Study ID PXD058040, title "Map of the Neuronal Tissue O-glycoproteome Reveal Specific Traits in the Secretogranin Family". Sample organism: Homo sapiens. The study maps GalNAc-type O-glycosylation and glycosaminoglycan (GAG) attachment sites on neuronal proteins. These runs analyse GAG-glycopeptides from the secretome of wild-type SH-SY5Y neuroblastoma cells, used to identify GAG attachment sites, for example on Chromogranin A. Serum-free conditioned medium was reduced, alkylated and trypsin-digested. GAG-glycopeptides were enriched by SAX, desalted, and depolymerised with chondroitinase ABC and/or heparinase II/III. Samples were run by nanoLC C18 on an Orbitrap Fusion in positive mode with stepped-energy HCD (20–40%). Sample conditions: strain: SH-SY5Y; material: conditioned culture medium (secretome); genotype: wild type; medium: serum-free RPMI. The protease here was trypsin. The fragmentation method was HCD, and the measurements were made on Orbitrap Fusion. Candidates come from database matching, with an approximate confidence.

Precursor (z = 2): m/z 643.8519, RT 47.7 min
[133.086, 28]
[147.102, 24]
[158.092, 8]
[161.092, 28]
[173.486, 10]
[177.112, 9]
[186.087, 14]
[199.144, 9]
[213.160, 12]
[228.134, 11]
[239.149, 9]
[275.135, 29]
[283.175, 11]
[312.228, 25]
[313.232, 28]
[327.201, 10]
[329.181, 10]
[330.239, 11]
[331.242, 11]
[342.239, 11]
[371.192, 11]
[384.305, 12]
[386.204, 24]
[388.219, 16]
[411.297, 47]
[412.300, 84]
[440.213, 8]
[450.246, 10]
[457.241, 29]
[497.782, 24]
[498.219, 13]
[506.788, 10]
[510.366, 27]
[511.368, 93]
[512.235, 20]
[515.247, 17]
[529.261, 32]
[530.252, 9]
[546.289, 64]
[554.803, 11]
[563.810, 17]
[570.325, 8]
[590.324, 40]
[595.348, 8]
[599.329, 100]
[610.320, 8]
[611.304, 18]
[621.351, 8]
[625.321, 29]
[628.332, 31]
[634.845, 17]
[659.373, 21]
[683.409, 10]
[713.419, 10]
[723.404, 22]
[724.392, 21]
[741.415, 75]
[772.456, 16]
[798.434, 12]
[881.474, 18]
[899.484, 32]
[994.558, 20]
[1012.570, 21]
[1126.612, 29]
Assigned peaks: 161.092 [y2 +AA]; 275.135 [y3 +N]; 388.219 [y4 +L]; 546.289 [y6 +GT]; 659.373 [y7 +I]; 772.456 [y8 +L]; 329.181 [b3 +QSL]; 386.204 [b4 +G]; 515.247 [b5 +E]; 628.332 [b6 +L]; 741.415 [b7 +I]; 798.434 [b8 +G]; 899.484 [b9 +T]; 1012.570 [b10 +L]; 1126.612 [b11 +N]; 371.192 [y4-NH3]; 529.261 [y6-NH3]; 498.219 [b5-NH3]; 610.320 [b6-H2O]; 611.304 [b6-NH3]; 723.404 [b7-H2O]; 724.392 [b7-NH3]; 881.474 [b9-H2O]; 994.558 [b10-H2O]; 713.419 [a7]; 634.845 [prec-H2O++]; 158.092 [internal-NA-CO]; 186.087 [internal-NA]; 228.134 [internal-LN]
Best match: QSLGELIGTLNAA, 0.99
Modified residues: none | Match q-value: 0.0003 | Organism: Homo sapiens | Observed mass: 1285.689 Da | Specificity: one end was not made by the enzyme